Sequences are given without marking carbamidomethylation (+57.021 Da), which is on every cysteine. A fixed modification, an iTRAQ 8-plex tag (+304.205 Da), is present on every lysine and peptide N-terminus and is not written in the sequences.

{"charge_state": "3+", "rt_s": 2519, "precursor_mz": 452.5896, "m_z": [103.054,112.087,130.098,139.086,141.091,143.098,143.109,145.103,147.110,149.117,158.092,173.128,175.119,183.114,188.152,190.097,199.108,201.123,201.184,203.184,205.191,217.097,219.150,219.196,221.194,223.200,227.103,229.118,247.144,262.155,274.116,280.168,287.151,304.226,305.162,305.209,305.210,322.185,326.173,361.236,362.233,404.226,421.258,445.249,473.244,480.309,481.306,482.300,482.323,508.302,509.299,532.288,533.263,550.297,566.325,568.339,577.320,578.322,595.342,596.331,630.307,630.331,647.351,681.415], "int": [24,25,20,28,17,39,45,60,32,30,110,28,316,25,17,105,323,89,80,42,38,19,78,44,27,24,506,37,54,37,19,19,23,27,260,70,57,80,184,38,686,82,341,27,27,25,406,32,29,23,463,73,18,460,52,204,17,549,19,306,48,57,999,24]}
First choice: GFSIPEVFR (prob. 0.99)
Modified residues: only the fixed ones
Elemental formula: C57[13C]7H98N15[15N]O16
Share of listed intensity explained: 85%
Bonds covered: 8 of 8
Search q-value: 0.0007
Order not fixed by the main ion series: none
Ions assigned:
ion	m/z
R-NH3 immonium	112.09
y(1)-NH3	158.09
SI-CO internal	173.13
y(1)	175.12
SI-H2O internal	183.11
PE-CO internal	199.11
SI internal	201.12
VF-CO internal	219.15
PE internal	227.10
EV internal	229.12
VF internal	247.14
y(2)-NH3	305.16
whole tag	305.21
y(2)	322.19
PEV internal	326.17
b(1)	362.23
y(3)-NH3	404.23
y(3)	421.26
a(2)	481.31
b(2)	509.30
y(4)-H2O	532.29
y(4)-NH3	533.26
y(4)	550.30
a(3)	568.34
b(3)-H2O	578.32
b(3)	596.33
y(5)-NH3	630.33
y(5)	647.35

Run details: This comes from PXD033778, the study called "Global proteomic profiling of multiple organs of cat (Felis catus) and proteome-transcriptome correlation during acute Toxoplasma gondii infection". The biological material was derived from Felis catus. Sample details: time: 7 days post-infection. Peptides were generated by digestion with trypsin. Spectrometer: TripleTOF 5600.